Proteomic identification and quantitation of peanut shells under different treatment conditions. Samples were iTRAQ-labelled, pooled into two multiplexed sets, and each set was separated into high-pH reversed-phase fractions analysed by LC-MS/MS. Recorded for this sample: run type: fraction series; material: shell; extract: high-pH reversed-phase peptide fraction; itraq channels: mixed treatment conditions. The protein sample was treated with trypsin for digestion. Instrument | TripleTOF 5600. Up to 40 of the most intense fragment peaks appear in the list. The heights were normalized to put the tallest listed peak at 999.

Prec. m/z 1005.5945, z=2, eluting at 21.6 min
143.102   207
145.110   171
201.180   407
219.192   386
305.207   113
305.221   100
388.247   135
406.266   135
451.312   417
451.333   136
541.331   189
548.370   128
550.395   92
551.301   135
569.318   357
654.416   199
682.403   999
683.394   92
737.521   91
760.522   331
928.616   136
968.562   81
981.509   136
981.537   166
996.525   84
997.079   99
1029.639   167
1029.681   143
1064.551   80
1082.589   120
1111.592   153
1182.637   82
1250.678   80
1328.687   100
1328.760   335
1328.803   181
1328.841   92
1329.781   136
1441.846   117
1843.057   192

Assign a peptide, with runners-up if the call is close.
(itraq8)-TYLPSDTPAPLVK(itraq8)
ID confidence: 99%

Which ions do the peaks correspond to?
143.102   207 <unassigned>
145.110   171 <unassigned>
201.180   407 <unassigned>
219.192   386 <unassigned>
305.207   113 <unassigned>
305.221   100 <unassigned>
388.247   135 <unassigned>
406.266   135 <b1+>
451.312   417 <y1+>
451.333   136 <unassigned>
541.331   189 <a2+>
548.370   128 <unassigned>
550.395   92 <y2+>
551.301   135 <unassigned>
569.318   357 <b2+>
654.416   199 <a3+>
682.403   999 <b3+>
683.394   92 <unassigned>
737.521   91 <unassigned>
760.522   331 <y4+>
928.616   136 <y6+>
968.562   81 <unassigned>
981.509   136 <b6+>
981.537   166 <unassigned>
996.525   84 <unassigned>
997.079   99 <p-NH3++>
1029.639   167 <unassigned>
1029.681   143 <y7+>
1064.551   80 <b7-H2O+>
1082.589   120 <unassigned>
1111.592   153 <unassigned>
1182.637   82 <unassigned>
1250.678   80 <b9+>
1328.687   100 <unassigned>
1328.760   335 <y10+>
1328.803   181 <unassigned>
1328.841   92 <unassigned>
1329.781   136 <unassigned>
1441.846   117 <y11+>
1843.057   192 <unassigned>

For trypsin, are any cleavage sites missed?
No.